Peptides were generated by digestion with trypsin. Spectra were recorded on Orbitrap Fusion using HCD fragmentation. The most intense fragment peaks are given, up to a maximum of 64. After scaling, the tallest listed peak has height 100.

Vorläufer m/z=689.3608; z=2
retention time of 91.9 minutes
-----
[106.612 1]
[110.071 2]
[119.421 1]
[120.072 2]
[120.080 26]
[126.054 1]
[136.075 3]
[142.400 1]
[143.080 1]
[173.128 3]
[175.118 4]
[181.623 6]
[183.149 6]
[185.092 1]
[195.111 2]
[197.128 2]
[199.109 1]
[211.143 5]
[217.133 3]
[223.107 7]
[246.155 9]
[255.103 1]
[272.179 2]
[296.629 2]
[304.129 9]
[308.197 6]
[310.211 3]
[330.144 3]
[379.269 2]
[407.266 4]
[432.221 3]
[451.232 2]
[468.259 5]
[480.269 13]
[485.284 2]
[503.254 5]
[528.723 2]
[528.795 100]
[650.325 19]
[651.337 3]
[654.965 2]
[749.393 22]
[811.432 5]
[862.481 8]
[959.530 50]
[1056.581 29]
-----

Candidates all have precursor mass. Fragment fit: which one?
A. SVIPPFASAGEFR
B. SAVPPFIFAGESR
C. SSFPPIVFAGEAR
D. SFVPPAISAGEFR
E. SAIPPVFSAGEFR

Answer: C

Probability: 0.99
Interpreted peaks:
120.080  imm(F)
175.118  y1
183.149  internal PI-CO
195.111  internal PP
211.143  internal PI
246.155  y2
304.129  b3-H2O
308.197  internal PPI
310.211  internal PIV
407.266  internal PPIV
432.221  y4
480.269  y9++
503.254  y5
528.795  y10++
650.325  y6
749.393  y7
862.481  y8
959.530  y9
1056.581  y10